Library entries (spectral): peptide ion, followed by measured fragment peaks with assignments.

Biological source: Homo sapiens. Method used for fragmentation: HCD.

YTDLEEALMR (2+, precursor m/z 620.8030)
m/z 119.050 intensité 60
m/z 122.061 intensité 58
m/z 134.639 intensité 52
m/z 136.077 intensité 961 (imm Y)
m/z 136.085 intensité 71
m/z 152.090 intensité 51
m/z 162.106 intensité 52
m/z 175.120 intensité 95 (y(1))
m/z 180.610 intensité 56
m/z 192.103 intensité 395
m/z 208.803 intensité 72
m/z 237.125 intensité 478 (a(2))
m/z 278.658 intensité 71
m/z 380.146 intensité 166 (b(3))
m/z 490.286 intensité 166 (y(4))
m/z 506.883 intensité 100
m/z 546.715 intensité 82
m/z 684.080 intensité 83
m/z 745.699 intensité 91
m/z 748.373 intensité 456 (y(6))
m/z 787.557 intensité 85
m/z 833.059 intensité 92
m/z 861.453 intensité 340 (y(7))
m/z 970.693 intensité 113
m/z 976.484 intensité 1000 (y(8))
m/z 1077.522 intensité 392 (y(9))
Probability correct: 99%

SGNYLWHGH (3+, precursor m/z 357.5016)
m/z 110.073 intensité 382 (imm H)
m/z 117.067 intensité 379 (a(2))
m/z 127.051 intensité 162 (b(2)-H2O)
m/z 129.103 intensité 47
m/z 130.067 intensité 59
m/z 136.077 intensité 953 (imm Y)
m/z 145.062 intensité 345 (b(2))
m/z 155.046 intensité 119
m/z 156.078 intensité 439 (y(1))
m/z 159.093 intensité 381 (imm W)
m/z 167.094 intensité 61
m/z 172.073 intensité 315 (internal-GN)
m/z 187.088 intensité 47
m/z 195.089 intensité 339 (y(2)-H2O)
m/z 213.100 intensité 845 (y(2))
m/z 233.094 intensité 119
m/z 241.095 intensité 58 (b(3)-H2O)
m/z 249.162 intensité 286 (internal-YL-CO)
m/z 250.121 intensité 511 (internal-NY-CO)
m/z 259.105 intensité 134 (b(3))
m/z 260.111 intensité 137
m/z 261.089 intensité 74
m/z 268.624 intensité 128 (y(4)^2)
m/z 277.157 intensité 73 (internal-YL)
m/z 278.116 intensité 109 (internal-NY)
m/z 287.009 intensité 91
m/z 290.116 intensité 365
m/z 307.120 intensité 52
m/z 314.139 intensité 128
m/z 318.111 intensité 92
m/z 324.148 intensité 447 (internal-WH)
m/z 325.159 intensité 103
m/z 329.151 intensité 49
m/z 332.148 intensité 66 (y(3)-H2O)
m/z 335.138 intensité 239 (internal-GNY)
m/z 350.160 intensité 802 (y(3))
m/z 372.145 intensité 170
m/z 377.149 intensité 53
m/z 381.169 intensité 221 (internal-WHG)
m/z 391.201 intensité 53 (internal-NYL)
m/z 394.174 intensité 64 (a(4))
m/z 398.189 intensité 53
m/z 399.182 intensité 60
m/z 403.201 intensité 266
m/z 406.698 intensité 159 (y(6)^2)
m/z 411.691 intensité 141
m/z 422.170 intensité 56 (b(4))
m/z 437.233 intensité 139 (internal-LWH)
m/z 446.694 intensité 89
m/z 455.207 intensité 80 (y(7)-NH3^2)
m/z 469.206 intensité 62
m/z 483.719 intensité 109 (y(8)-NH3^2)
m/z 490.235 intensité 114
m/z 492.232 intensité 50 (y(8)^2)
m/z 494.255 intensité 79 (internal-LWHG)
m/z 501.204 intensité 172
m/z 518.231 intensité 51 (b(5)-NH3)
m/z 519.217 intensité 108
m/z 529.352 intensité 65
m/z 536.241 intensité 1000 (y(4))
m/z 631.316 intensité 58
m/z 649.325 intensité 526 (y(5))
m/z 812.392 intensité 161 (y(6))
m/z 822.372 intensité 54
Probability correct: 99%